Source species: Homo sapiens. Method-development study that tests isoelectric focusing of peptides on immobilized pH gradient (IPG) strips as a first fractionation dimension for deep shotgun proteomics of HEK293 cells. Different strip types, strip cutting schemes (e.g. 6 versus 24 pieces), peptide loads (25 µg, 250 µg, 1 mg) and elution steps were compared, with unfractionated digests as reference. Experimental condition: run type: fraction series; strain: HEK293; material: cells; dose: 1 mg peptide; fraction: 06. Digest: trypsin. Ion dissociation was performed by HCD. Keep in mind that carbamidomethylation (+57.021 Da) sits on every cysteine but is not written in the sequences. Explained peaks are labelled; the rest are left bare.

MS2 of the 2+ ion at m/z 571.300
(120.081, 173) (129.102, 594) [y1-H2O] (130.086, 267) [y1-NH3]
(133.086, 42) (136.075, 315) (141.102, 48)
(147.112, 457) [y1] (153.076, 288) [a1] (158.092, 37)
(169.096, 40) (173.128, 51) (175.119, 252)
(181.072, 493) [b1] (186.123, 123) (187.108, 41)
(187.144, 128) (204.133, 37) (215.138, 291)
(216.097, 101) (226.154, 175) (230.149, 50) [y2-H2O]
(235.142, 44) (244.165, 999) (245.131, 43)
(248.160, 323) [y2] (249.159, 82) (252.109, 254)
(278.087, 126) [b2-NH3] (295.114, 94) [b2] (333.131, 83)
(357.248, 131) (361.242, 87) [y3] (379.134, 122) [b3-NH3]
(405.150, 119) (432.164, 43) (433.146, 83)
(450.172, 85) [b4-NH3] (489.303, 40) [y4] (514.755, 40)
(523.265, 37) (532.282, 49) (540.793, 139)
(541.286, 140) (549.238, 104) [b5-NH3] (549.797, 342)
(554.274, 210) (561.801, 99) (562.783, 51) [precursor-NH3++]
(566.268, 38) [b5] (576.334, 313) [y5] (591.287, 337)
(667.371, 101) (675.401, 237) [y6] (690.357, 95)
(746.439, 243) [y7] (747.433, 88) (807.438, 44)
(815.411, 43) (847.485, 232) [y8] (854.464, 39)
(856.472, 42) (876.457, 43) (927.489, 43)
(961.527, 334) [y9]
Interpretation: [Carbamyl]-HNTAVSQLTK 99%
Elemental formula: C47H80N16O17; Theoretical neutral mass: 1140.5887 Da; Explained intensity: 45%; Protein match: Structural maintenance of chromosomes protein 4 (SMC4, Q9NTJ3); Residues the ladder does not order: none